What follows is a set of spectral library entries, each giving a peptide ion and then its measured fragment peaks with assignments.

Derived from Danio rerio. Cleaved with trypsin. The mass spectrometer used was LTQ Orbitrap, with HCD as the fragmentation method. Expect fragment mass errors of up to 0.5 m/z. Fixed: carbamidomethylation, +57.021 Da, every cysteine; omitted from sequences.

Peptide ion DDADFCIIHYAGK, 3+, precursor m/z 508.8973
120.2, 21 "imm. F" | 147.1, 18 "y1" | 159.1, 28 | 185.0, 100 | 186.2, 17
187.2, 18 "y2-17" | 201.2, 37 | 203.1, 66 "a2" | 204.1, 38 "y2" | 231.1, 89 "b2"
235.1, 30 | 275.2, 21 "y3" | 301.1, 11 | 302.2, 16 "b3" | 308.1, 16
332.3, 11 | 334.2, 10 | 344.8, 11 "y6(2+)" | 423.2, 18 | 438.2, 45 "y4"
472.8, 17 | 481.3, 50 "y8(2+)" | 490.5, 12 | 499.6, 14 | 554.9, 48 "y9(2+)"
575.2, 60 "y5" | 576.3, 18 "y5 13C" | 612.4, 41 "y10(2+)" | 648.0, 28 "y11(2+)" | 649.0, 12
687.2, 12 | 688.4, 60 "y6" | 689.3, 23 "y6 13C" | 787.3, 12 | 788.5, 11
801.4, 53 "y7" | 802.4, 13 "y7 13C" | 961.5, 26 "y8" | 962.5, 13 "y8 13C" | 1020.4, 13
How sure: high, 99%

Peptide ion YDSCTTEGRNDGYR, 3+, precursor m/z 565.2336
133.0, 8 | 135.9, 100 "imm. Y" | 171.0, 5 | 173.0, 5 | 175.0, 22 "y1"
199.9, 5 | 233.0, 19 | 234.0, 11 | 247.9, 12 | 251.0, 13 "a2"
279.1, 30 "b2" | 292.2, 8 | 395.1, 25 "y3" | 419.4, 19 "y7(2+)" | 458.0, 6 "b8(2+)"
460.9, 8 | 483.4, 5 | 490.0, 6 | 525.6, 6 | 534.4, 6 "y9(2+)"
585.1, 25 "y10(2+)" | 585.7, 6 | 664.9, 6 "y11(2+)" | 708.5, 45 "y12(2+)" | 757.1, 21 "y13-18(2+) or y13-17(2+)"
765.9, 16 "y13(2+)" | 781.3, 9 | 872.4, 10 | 934.3, 5 | 949.1, 6
1007.4, 5 | 1009.4, 5 | 1021.4, 14 | 1022.4, 6 | 1050.5, 7 "y9-17"
1151.4, 10 "y10-17" | 1154.4, 5 | 1213.7, 6 | 1215.4, 7 | 1328.7, 7 "y11"
How sure: high, 99%